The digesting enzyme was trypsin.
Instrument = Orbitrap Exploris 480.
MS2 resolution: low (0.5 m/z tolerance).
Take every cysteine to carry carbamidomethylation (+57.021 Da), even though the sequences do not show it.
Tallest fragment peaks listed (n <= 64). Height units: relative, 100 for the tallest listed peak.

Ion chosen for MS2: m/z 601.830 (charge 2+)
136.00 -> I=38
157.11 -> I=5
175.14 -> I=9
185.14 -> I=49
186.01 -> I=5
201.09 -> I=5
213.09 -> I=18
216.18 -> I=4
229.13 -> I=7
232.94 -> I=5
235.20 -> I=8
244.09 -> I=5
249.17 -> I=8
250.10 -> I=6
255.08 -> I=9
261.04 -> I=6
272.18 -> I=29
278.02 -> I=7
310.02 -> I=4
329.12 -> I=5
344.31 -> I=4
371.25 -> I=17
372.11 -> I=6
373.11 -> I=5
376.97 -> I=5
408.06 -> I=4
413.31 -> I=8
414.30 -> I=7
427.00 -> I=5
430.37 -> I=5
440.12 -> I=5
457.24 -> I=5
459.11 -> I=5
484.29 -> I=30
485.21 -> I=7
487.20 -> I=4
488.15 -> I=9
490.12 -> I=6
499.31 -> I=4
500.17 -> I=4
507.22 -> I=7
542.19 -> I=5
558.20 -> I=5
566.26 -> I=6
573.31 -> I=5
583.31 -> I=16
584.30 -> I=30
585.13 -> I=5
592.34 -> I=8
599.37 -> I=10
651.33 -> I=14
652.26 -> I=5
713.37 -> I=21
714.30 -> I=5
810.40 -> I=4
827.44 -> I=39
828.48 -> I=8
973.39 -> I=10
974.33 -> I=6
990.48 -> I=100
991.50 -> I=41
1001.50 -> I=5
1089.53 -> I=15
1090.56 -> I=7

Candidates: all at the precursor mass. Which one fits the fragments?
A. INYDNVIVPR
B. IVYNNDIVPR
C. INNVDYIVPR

Answer: B
b and y ions that find a matching peak: 7 for A, 12 for B and 6 for C.

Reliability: 0.99
Peak assignments: 136.00 [immonium Y] | 157.11 [y1-H2O] | 175.14 [y1] | 185.14 [a2] | 213.09 [b2] | 255.08 [y2-NH3] | 272.18 [y2] | 371.25 [y3] | 372.11 [y3 M+1] | 484.29 [y4] | 485.21 [y4 M+1] | 490.12 [b4] | 599.37 [y5] | 713.37 [y6] | 714.30 [y6 M+1] | 810.40 [y7-NH3] | 827.44 [y7] | 828.48 [y7 M+1] | 973.39 [y8-NH3] | 974.33 [y8-NH3 M+1] | 990.48 [y8] | 991.50 [y8 M+1] | 1089.53 [y9] | 1090.56 [y9 M+1]